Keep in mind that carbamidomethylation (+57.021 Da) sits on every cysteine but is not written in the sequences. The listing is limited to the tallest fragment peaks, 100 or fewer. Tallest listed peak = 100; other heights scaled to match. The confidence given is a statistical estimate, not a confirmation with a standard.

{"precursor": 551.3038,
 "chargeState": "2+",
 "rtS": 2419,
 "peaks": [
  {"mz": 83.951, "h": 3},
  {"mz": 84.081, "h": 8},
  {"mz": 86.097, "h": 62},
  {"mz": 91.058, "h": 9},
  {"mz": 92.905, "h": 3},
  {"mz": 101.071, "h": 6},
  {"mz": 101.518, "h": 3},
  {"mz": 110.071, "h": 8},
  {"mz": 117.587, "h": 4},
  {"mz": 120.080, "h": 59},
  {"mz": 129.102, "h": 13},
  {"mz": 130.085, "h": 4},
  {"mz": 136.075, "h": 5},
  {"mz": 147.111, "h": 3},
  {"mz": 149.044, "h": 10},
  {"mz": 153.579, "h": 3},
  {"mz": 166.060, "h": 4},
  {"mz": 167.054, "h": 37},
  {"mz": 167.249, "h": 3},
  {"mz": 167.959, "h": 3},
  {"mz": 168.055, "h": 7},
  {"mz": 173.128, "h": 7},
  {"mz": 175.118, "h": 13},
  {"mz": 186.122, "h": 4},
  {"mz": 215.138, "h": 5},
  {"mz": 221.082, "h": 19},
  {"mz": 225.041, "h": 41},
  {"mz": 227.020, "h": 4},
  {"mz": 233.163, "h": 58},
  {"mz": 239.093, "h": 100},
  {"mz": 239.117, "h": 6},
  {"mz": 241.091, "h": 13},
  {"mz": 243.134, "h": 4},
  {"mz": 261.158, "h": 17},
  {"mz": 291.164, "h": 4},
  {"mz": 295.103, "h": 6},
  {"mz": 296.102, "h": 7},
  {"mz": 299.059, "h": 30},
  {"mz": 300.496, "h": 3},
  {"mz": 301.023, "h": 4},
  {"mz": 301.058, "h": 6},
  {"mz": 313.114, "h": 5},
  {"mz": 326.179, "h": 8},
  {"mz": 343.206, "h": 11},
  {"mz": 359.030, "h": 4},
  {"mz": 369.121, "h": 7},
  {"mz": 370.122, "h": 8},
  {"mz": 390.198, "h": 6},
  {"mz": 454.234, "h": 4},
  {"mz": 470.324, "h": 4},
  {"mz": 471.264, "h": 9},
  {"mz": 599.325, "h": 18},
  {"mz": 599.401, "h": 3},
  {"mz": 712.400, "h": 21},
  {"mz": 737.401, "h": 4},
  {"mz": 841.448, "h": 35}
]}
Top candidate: FIEIQQPAR (99%)
Chemical formula: C50H80N14O14
Precursor mass error: -4.3 ppm
Explained intensity: 44%
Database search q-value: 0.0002
Observed mass: 1100.593 Da
Order not shown by the fragments: F1-I2, P7-A8
Fragment assignments: 175.118 [y1+] | 343.206 [y3+] | 471.264 [y4+] | 599.325 [y5+] | 712.400 [y6+] | 841.448 [y7+] | 261.158 [b2+] | 390.198 [b3+] | 326.179 [y3-NH3+] | 454.234 [y4-NH3+] | 233.163 [a2+] | 215.138 [internal-IE-CO] | 243.134 [internal-IE] | 86.097 [L/I immonium] | 101.071 [Q immonium] | 120.080 [F immonium]

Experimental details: Sample: Nitrospira moscoviensis. Sample details: run type: fraction series; strain: M-1; genome: NZ_CP011801.1; material: cells; medium: NOB mineral salts medium with nitrite; setting: membrane bioreactor, steady state; extract: soluble protein fraction, high pH reversed-phase fractionated; fraction: high pH fraction 5. The proteins underwent trypsin digestion. Note that the instrument was Q Exactive.